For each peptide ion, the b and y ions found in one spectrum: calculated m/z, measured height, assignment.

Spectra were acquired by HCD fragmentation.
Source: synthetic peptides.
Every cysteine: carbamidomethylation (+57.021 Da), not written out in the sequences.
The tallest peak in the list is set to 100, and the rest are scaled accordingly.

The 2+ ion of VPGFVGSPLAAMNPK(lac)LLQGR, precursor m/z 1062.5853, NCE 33
175.12 32 y1
197.13 12 b2
232.14 9 y2
254.15 16 b3
360.20 8 y3
401.22 38 b4
473.28 11 y4
557.31 10 b6
883.54 32 y7
997.58 26 y8
1128.62 21 y9
1199.66 32 y10
1270.69 32 y11
1480.83 100 y13
1567.86 16 y14
1624.88 75 y15

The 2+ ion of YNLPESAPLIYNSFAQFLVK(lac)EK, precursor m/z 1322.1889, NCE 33
147.11 5 y1
276.16 15 y2
278.11 100 b2
391.20 19 b3
476.27 68 y3
488.25 11 b4
575.34 29 y4
688.42 23 y5
704.33 5 b6
775.36 25 b7
835.49 22 y6
935.01 5 y15²⁺
963.55 17 y7
1034.59 22 y8
1098.58 6 b10
1181.66 15 y9
1268.69 21 y10
1382.73 22 y11
1545.79 44 y12
1658.88 12 y13
1869.02 31 y15

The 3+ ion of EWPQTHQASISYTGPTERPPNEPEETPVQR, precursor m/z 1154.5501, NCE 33
175.12 27 y1
600.35 24 y5
938.46 21 y16²⁺
955.48 31 y8
1017.50 35 y18²⁺
1142.55 81 y20²⁺
1199.09 25 y21²⁺
1242.60 60 y22²⁺
1278.12 100 y23²⁺
1342.15 66 y24²⁺
1392.68 33 y12
1410.68 55 y25²⁺
1461.20 42 y26²⁺
1573.76 28 y28²⁺

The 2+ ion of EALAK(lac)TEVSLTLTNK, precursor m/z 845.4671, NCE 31
147.11 17 y1
201.09 79 b2
261.16 19 y2
314.17 60 b3
362.20 38 y3
385.21 41 b4
457.75 1 b8²⁺
475.29 30 y4
576.34 32 y5
585.32 14 b5
608.33 3 b11²⁺
653.37 17 y11²⁺
686.37 8 b6
688.89 6 y12²⁺
689.42 15 y6
776.45 46 y7
875.52 25 y8
914.48 4 b8
1001.51 5 b9
1004.56 28 y9
1105.61 100 y10
1114.60 1 b10
1305.73 25 y11
1376.76 16 y12
1489.85 1 y13

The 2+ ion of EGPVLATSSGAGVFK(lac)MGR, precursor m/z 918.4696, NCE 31
175.12 20 y1
187.07 6 b2
232.14 19 y2
284.12 23 b3
363.18 17 y3
383.19 24 b4
496.28 22 b5
563.30 19 y4
567.31 12 b6
668.36 2 b7
710.37 20 y5
737.38 3 b15²⁺
809.43 3 y6
825.44 3 y16²⁺
866.46 22 y7
937.49 7 y8
994.51 48 y9
1027.51 4 b12
1081.55 36 y10
1168.58 36 y11
1269.63 82 y12
1340.66 100 y13
1453.75 30 y14
1552.82 1 y15

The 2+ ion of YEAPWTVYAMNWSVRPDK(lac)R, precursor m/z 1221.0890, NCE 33
175.12 25 y1
293.11 7 b2
375.24 100 y2
587.31 11 y4
1039.52 17 y16²⁺
1075.04 12 y17²⁺
1360.68 9 y10
1594.78 8 y12

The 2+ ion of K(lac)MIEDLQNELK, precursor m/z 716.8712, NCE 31
147.11 50 y1
260.20 55 y2
332.16 100 b2
389.24 11 y3
430.23 1 y7²⁺
445.25 44 b3
503.28 22 y4
574.29 6 b4
631.34 13 y5
689.32 4 b5
744.43 19 y6
802.40 7 b6
859.45 38 y7
930.46 1 b7
988.49 58 y8
1044.50 1 b8
1101.58 74 y9
1232.62 19 y10